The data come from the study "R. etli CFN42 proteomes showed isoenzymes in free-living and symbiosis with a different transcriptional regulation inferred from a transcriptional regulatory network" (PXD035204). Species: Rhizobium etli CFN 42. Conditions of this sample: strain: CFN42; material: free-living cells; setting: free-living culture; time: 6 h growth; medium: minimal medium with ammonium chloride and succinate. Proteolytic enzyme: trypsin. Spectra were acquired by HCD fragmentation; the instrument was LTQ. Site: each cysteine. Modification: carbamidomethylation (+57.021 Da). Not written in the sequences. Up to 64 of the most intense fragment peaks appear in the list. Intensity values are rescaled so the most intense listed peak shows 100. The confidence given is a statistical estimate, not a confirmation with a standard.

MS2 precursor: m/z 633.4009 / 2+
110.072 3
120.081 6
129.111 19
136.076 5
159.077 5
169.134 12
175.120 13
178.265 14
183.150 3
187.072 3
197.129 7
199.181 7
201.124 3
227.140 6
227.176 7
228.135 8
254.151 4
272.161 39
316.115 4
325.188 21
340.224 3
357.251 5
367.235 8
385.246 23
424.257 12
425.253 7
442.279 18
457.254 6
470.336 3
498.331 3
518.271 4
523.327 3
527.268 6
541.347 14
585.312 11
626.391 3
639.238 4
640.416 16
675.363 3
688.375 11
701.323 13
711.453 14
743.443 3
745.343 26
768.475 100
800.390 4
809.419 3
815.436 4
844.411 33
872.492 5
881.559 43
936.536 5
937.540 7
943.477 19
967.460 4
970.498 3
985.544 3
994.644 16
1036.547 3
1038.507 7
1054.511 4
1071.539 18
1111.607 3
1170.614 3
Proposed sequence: SAILLGAVVPGIR - near certain, 99%
Modifications: none
Calculated monoisotopic mass: 1264.7867 Da
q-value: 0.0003
Source protein: Metalloendopeptidase protein (RHE_CH04077, Q2K2W6)
Protein positions: 172-184
Species: Rhizobium etli
Observed mass: 1264.787 Da
Assignments: {"y8+": 768.475, "y9+": 881.559, "b3+": 272.161, "b4+": 385.246, "y4+": 442.279, "y10+": 994.644, "y6+": 640.416, "y5+": 541.347, "y7+": 711.453, "y1+": 175.120, "internal VP-CO": 169.134, "internal GAV": 228.135, "b4-H2O+": 367.235, "internal VP": 197.129, "internal IL-CO": 199.181, "internal IL": 227.176, "y4-NH3+": 425.253, "b2+": 159.077, "a4+": 357.251, "b3-H2O+": 254.151, "b5+": 498.331, "a5+": 470.336, "b7+": 626.391}